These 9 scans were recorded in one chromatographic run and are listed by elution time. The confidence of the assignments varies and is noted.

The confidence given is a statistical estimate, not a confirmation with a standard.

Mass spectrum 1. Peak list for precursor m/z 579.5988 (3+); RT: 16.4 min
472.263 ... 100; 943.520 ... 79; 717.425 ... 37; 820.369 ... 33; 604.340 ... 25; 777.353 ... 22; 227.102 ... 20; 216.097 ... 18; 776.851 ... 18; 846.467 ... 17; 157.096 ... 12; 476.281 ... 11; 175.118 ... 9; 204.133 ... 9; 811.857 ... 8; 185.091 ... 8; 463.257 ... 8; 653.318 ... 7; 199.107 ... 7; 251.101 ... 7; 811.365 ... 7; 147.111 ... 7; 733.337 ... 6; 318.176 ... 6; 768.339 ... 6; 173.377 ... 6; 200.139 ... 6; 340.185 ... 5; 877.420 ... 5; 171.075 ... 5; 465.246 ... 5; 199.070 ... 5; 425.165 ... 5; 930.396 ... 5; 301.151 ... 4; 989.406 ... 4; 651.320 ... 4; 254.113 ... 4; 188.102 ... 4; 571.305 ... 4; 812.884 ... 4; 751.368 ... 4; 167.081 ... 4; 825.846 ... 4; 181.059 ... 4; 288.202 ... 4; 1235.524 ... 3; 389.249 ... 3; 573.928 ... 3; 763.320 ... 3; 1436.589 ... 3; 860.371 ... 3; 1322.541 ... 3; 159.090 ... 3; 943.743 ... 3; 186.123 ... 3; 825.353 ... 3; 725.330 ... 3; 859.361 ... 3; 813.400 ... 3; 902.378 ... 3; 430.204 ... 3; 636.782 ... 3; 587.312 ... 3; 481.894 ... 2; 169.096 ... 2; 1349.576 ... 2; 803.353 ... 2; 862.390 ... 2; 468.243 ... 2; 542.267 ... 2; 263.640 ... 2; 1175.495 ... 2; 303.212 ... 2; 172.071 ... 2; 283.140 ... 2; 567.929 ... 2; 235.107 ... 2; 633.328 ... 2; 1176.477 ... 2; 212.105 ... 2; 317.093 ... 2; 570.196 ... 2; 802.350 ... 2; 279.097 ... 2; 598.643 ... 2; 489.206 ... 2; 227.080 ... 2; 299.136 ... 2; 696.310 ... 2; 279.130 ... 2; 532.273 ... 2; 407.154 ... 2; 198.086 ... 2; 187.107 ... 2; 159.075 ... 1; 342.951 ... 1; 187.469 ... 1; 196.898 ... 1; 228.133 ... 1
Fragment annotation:
| m/z | ion |
|---|---|
| 147.111 | y1 |
| 204.133 | y2 |
| 318.176 | y3 |
| 465.246 | y4 |
| 651.320 | y5 |
| 877.420 | y7 |
| 653.318 | y11++ |
| 733.337 | y12++ |
| 776.851 | y13++ |
| 820.369 | y14++ |
| 185.091 | b2 |
| 860.371 | b8 |
| 636.782 | b11++ |
| 186.123 | y2-H2O |
| 187.107 | y2-NH3 |
| 301.151 | y3-NH3 |
| 430.204 | y7-H2O++ |
| 768.339 | y13-NH3++ |
| 811.365 | y14-H2O++ |
| 811.857 | y14-NH3++ |
| 167.081 | b2-H2O |
| 254.113 | b3-H2O |
| 157.096 | a2 |
| 573.928 | prec-NH3+++ |
| 159.090 | Imm-W |
| 777.353 | y13++ M+1 |
Putative IDs:
1. PSSC[Carbamidomethyl]SANRPEWFNGK: 99%
Precursor error: +0.5 ppm
Intensity explained: 28%
Bond coverage: 10 of 14

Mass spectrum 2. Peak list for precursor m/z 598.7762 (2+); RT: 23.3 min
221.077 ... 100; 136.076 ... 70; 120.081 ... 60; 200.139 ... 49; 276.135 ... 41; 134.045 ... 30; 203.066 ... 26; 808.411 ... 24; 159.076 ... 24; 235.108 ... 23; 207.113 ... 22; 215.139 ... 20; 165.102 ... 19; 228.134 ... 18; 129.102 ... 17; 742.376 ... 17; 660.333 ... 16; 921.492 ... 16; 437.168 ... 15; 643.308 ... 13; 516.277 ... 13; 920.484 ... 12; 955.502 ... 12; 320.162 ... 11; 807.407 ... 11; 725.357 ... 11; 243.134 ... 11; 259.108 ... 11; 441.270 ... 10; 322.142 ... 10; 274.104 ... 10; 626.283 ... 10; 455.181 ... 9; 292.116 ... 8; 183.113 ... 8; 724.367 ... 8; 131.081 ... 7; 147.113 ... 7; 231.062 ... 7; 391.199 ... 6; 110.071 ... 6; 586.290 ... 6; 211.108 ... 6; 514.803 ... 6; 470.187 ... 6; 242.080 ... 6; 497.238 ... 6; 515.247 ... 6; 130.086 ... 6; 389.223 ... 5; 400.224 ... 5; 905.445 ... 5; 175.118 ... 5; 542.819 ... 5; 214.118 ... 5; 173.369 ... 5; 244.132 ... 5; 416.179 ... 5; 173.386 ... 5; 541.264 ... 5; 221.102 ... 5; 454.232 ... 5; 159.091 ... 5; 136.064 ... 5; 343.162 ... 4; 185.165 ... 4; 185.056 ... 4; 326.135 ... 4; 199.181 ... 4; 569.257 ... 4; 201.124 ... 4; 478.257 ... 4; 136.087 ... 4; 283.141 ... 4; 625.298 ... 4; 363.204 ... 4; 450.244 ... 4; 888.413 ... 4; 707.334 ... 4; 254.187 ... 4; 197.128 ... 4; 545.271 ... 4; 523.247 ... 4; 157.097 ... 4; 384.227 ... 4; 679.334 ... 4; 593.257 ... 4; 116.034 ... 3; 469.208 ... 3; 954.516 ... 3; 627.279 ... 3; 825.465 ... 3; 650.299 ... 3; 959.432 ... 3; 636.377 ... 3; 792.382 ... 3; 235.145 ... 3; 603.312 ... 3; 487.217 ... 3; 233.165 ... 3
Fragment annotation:
| m/z | ion |
|---|---|
| 134.045 | y1 |
| 221.077 | y2 |
| 292.116 | y3 |
| 455.181 | y4 |
| 228.134 | b2 |
| 343.162 | b3 |
| 487.217 | b5 |
| 586.290 | b6 |
| 643.308 | b7 |
| 742.376 | b8 |
| 905.445 | b9 |
| 116.034 | y1-H2O |
| 203.066 | y2-H2O |
| 274.104 | y3-H2O |
| 437.168 | y4-H2O |
| 593.257 | y6-H2O |
| 211.108 | b2-NH3 |
| 326.135 | b3-NH3 |
| 469.208 | b5-H2O |
| 470.187 | b5-NH3 |
| 569.257 | b6-NH3 |
| 625.298 | b7-H2O |
| 626.283 | b7-NH3 |
| 724.367 | b8-H2O |
| 725.357 | b8-NH3 |
| 888.413 | b9-NH3 |
| 959.432 | b10-NH3 |
| 200.139 | a2 |
| 129.102 | internal-GV-CO |
| 131.081 | internal-AS-CO |
| 157.097 | internal-GV |
| 159.076 | internal-AS |
| 207.113 | internal-YA-CO |
| 214.118 | internal-GVG |
| 235.108 | internal-YA |
| 244.132 | internal-SGV |
| 320.162 | internal-GVY |
| 322.142 | internal-YAS |
| 391.199 | internal-GVYA |
| 136.076 | Imm-Y |
Putative IDs:
1. NLDSGVGVYASD: 99%
Precursor error: +1.8 ppm
Intensity explained: 55%
Bond coverage: 9 of 11

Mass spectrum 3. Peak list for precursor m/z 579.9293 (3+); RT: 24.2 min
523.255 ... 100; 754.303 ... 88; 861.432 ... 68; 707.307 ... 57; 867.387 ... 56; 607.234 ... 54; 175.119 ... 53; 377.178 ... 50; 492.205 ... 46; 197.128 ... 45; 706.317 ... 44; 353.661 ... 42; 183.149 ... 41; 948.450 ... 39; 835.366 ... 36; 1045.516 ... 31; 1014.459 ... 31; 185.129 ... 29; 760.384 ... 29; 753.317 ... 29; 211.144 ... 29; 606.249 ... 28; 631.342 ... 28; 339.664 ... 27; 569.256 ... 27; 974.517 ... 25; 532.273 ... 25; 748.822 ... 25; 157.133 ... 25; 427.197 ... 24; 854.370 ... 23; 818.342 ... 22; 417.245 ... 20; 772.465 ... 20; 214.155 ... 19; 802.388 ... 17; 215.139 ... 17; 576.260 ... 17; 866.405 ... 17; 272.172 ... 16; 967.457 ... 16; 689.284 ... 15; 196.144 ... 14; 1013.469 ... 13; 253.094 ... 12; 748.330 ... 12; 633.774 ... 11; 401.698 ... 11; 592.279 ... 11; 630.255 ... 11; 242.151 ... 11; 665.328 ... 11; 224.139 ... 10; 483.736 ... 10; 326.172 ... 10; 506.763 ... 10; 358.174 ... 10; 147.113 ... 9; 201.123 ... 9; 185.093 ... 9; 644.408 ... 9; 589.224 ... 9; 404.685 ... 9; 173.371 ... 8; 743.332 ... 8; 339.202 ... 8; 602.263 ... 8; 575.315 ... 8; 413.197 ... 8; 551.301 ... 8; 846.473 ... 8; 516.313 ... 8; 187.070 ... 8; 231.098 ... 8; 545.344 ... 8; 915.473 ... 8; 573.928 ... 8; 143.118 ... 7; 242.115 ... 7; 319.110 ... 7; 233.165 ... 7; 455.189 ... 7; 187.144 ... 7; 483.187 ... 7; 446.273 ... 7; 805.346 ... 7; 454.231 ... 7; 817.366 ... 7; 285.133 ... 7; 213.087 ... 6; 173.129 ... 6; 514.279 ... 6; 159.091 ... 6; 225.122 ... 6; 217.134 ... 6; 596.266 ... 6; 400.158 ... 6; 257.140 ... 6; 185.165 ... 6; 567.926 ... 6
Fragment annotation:
| m/z | ion |
|---|---|
| 175.119 | y1 |
| 377.178 | y3 |
| 492.205 | y4 |
| 607.234 | y5 |
| 754.303 | y6 |
| 867.387 | y7 |
| 1014.459 | y8 |
| 576.260 | y9++ |
| 633.774 | y10++ |
| 748.822 | y12++ |
| 242.151 | b2 |
| 589.224 | y5-H2O |
| 689.284 | y11-H2O++ |
| 224.139 | b2-H2O |
| 225.122 | b2-NH3 |
| 326.172 | b3-NH3 |
| 454.231 | b4-H2O |
| 569.256 | b5-H2O |
| 706.317 | b6-H2O |
| 707.307 | b6-NH3 |
| 353.661 | b6-H2O++ |
| 854.370 | b7-NH3 |
| 427.197 | b7-H2O++ |
| 967.457 | b8-NH3 |
| 483.736 | b8-H2O++ |
| 214.155 | a2 |
| 573.928 | prec-H2O+++ |
| 187.144 | internal-LT-CO |
| 197.128 | internal-LT-H2O |
| 213.087 | internal-TE-H2O |
| 215.139 | internal-LT |
| 231.098 | internal-TE |
| 253.094 | internal-DH |
| 257.140 | internal-HF-CO |
| 285.133 | internal-HF |
| 483.187 | internal-TEDH |
| 523.255 | internal-FLFN[Deamidated] |
Putative IDs:
1. QLTEDHFLFN[Deamidated]DSDR: 98%
Precursor error: +1.1 ppm
Intensity explained: 51%
Bond coverage: 10 of 13

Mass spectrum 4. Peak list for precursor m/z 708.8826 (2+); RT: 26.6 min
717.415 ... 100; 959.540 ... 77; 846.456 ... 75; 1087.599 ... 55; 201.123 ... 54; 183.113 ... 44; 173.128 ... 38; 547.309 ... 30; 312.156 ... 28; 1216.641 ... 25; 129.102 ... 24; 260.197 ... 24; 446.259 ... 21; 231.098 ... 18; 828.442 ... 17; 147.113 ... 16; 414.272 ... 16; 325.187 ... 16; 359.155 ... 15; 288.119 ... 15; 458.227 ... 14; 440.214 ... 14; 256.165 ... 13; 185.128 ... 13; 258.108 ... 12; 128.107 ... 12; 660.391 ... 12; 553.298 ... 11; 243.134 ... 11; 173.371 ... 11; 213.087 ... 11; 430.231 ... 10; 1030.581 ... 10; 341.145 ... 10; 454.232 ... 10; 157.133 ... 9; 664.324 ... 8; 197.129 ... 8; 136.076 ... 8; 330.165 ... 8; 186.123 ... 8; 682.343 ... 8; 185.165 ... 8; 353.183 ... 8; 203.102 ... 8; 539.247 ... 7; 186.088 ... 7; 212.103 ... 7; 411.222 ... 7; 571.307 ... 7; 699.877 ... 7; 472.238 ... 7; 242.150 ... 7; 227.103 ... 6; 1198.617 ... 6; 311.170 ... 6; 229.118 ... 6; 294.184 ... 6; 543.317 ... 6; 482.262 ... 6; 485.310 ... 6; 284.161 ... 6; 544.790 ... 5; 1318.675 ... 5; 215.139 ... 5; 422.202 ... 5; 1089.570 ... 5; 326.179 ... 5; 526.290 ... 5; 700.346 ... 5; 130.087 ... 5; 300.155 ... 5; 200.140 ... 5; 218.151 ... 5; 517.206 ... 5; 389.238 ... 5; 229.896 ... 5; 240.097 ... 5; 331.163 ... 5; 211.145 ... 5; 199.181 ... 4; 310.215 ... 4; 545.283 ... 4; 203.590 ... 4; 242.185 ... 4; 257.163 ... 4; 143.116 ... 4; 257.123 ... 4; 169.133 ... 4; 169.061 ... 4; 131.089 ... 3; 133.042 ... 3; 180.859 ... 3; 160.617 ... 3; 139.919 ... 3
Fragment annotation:
| m/z | ion |
|---|---|
| 147.113 | y1 |
| 260.197 | y2 |
| 389.238 | y3 |
| 446.259 | y4 |
| 547.309 | y5 |
| 660.391 | y6 |
| 717.415 | y7 |
| 846.456 | y8 |
| 959.540 | y9 |
| 1030.581 | y10 |
| 1087.599 | y11 |
| 1216.641 | y12 |
| 201.123 | b2 |
| 330.165 | b3 |
| 458.227 | b5 |
| 571.307 | b6 |
| 700.346 | b7 |
| 129.102 | y1-H2O |
| 130.087 | y1-NH3 |
| 242.185 | y2-H2O |
| 828.442 | y8-H2O |
| 1198.617 | y12-H2O |
| 183.113 | b2-H2O |
| 312.156 | b3-H2O |
| 440.214 | b5-H2O |
| 553.298 | b6-H2O |
| 682.343 | b7-H2O |
| 173.128 | a2 |
| 430.231 | a5 |
| 543.317 | a6 |
| 699.877 | prec-H2O++ |
| 157.133 | internal-AL-CO |
| 185.128 | internal-AL |
| 197.129 | internal-LT-H2O |
| 203.102 | internal-TQ[Deamidated]-CO |
| 213.087 | internal-TQ[Deamidated]-H2O |
| 215.139 | internal-LT |
| 231.098 | internal-TQ[Deamidated] |
| 242.150 | internal-GAL |
| 243.134 | internal-LE |
| 258.108 | internal-Q[Deamidated]GA |
| 288.119 | internal-TQ[Deamidated]G |
| 300.155 | internal-LEG |
| 359.155 | internal-TQ[Deamidated]GA |
Putative IDs:
1. VTQ[Deamidated]GALEGLTGELK: 99%
Precursor error: -0.1 ppm
Intensity explained: 74%
Bond coverage: 12 of 13

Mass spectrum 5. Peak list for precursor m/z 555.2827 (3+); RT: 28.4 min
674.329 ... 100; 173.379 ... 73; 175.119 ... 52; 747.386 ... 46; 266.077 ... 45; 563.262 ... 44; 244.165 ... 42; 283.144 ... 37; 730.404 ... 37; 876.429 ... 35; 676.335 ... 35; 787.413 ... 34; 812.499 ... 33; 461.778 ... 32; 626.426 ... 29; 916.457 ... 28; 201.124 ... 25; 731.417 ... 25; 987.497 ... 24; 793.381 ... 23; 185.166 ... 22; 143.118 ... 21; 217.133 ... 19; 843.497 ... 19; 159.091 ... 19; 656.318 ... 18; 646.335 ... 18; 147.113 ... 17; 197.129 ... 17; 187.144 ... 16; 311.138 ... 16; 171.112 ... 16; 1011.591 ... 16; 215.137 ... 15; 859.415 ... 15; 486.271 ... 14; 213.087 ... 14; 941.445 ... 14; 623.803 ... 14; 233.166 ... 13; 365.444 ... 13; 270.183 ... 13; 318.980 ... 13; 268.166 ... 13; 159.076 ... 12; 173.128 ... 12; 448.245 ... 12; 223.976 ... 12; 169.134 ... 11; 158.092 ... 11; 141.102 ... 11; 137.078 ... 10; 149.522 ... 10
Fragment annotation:
| m/z | ion |
|---|---|
| 175.119 | y1 |
| 563.262 | y4 |
| 747.386 | y6 |
| 876.429 | y7 |
| 674.329 | b6 |
| 787.413 | b7 |
| 916.457 | b8 |
| 987.497 | b9 |
| 158.092 | y1-NH3 |
| 656.318 | b6-H2O |
| 646.335 | a6 |
Putative IDs:
1. RMGLSEIEAIQEMR with an M+1 precursor: 90%
Intensity explained: 32%
Bond coverage: 6 of 13

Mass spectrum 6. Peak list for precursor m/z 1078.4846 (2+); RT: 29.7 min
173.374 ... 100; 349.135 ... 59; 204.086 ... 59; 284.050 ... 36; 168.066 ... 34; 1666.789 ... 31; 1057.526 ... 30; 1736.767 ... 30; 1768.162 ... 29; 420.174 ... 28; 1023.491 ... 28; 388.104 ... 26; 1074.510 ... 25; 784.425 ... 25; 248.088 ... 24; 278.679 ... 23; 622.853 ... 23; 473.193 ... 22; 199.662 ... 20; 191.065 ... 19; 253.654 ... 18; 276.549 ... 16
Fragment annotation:
| m/z | ion |
|---|---|
| 191.065 | y2 |
| 248.088 | y3 |
| 349.135 | y4 |
| 420.174 | y5 |
| 784.425 | b8 |
| 1057.526 | b10 |
| 1736.767 | b16 |
| 473.193 | y6-H2O |
Putative IDs:
1. KPAELSSAC[Carbamidomethyl]IC[Carbamidomethyl]EFTAAATGGD: 90%
Precursor error: -0.7 ppm
Intensity explained: 34%
Bond coverage: 6 of 20

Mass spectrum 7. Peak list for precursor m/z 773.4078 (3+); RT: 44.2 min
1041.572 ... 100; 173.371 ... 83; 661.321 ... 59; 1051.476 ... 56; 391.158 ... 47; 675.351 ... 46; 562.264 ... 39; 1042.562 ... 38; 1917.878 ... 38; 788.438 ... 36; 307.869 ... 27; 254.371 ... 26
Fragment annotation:
| m/z | ion |
|---|---|
| 562.264 | y4 |
| 675.351 | y5 |
| 788.438 | y6 |
| 1041.572 | y9 |
| 661.321 | b6 |
| 1051.476 | b9 |
Putative IDs:
1. PEAYTVFQDLLGPVILDYHK: 90%
Precursor error: +0.9 ppm
Intensity explained: 56%
Bond coverage: 6 of 19

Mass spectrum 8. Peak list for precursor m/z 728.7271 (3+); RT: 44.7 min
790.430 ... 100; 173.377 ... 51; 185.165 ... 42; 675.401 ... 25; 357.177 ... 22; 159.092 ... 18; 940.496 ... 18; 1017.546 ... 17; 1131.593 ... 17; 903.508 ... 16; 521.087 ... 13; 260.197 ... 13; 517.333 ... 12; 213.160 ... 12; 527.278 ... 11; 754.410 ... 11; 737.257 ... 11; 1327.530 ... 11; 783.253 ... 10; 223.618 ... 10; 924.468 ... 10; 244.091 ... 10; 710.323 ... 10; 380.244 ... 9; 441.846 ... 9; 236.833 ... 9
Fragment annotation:
| m/z | ion |
|---|---|
| 260.197 | y2 |
| 517.333 | y5 |
| 675.401 | y7 |
| 790.430 | y8 |
| 903.508 | y9 |
| 1017.546 | y10 |
| 1131.593 | y11 |
| 213.160 | b2 |
| 754.410 | b7 |
| 940.496 | b8 |
| 185.165 | a2 |
| 244.091 | internal-NE |
| 357.177 | internal-INE |
| 159.092 | Imm-W |
Putative IDs:
1. VINELANWINNIN[Deamidated]SASGILK: 99%
Precursor error: +0.4 ppm
Intensity explained: 67%
Bond coverage: 10 of 19

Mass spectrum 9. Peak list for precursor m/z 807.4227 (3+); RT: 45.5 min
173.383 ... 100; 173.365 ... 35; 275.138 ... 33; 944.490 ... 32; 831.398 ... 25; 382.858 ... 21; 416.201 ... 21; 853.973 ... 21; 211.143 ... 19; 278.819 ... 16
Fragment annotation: no ion series assigned
Putative IDs: unidentified

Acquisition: The digesting enzyme was trypsin. MS instrument: LTQ Orbitrap Velos | fragmentation: HCD.